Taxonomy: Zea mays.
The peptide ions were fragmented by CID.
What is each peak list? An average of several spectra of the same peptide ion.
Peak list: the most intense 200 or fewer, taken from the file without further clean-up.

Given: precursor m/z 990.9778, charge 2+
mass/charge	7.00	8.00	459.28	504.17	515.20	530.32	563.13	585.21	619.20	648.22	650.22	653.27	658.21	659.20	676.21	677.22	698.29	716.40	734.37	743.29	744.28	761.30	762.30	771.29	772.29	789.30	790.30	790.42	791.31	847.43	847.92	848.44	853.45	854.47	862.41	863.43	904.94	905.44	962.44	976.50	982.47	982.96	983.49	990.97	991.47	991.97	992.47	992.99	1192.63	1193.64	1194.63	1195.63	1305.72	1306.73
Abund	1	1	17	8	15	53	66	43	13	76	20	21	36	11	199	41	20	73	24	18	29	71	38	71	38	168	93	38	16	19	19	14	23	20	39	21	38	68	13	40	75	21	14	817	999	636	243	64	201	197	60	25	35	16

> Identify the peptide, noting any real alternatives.
GDDDC(cam)LLPLEHWAQIAK
Estimated probability: 0.99
Other possibilities: nothing close

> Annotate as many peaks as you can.
459.28: y4+; 504.17: internal-DDC(cam)L; 530.32: y5+; 563.13: b5+; 648.22: a6+; 658.21: b6-H2O+; 659.20: b6-H2O+ M+1; 676.21: b6+; 677.22: b6+ M+1; 716.40: y6+; 761.30: a7+; 762.30: a7+ M+1; 771.29: b7-H2O+; 772.29: b7-H2O+ M+1; 789.30: b7+; 790.30: b7+ M+1; 791.31: b7+ M+2; 847.43: y14++; 847.92: y14++ M+1; 853.45: y7+; 904.94: y15++; 905.44: y15++ M+1; 962.44: y16++; 982.47: precursor-NH3++; 982.96: precursor-NH3++ M+1; 990.97: precursor++; 991.47: precursor++ M+1; 991.97: precursor++ M+2; 992.47: precursor++ M+3; 1192.63: y10+; 1193.64: y10+ M+1; 1194.63: y10+ M+2; 1195.63: y10+ M+3; 1305.72: y11+; 1306.73: y11+ M+1

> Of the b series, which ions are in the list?
b5, b6 and b7.

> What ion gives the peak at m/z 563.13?
m/z 563.13 corresponds to b5+, i.e. the first 5 residues (GDDDC), charge 1+.

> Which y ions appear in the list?
y4, y5, y6, y7, y10, y11, y14, y15 and y16.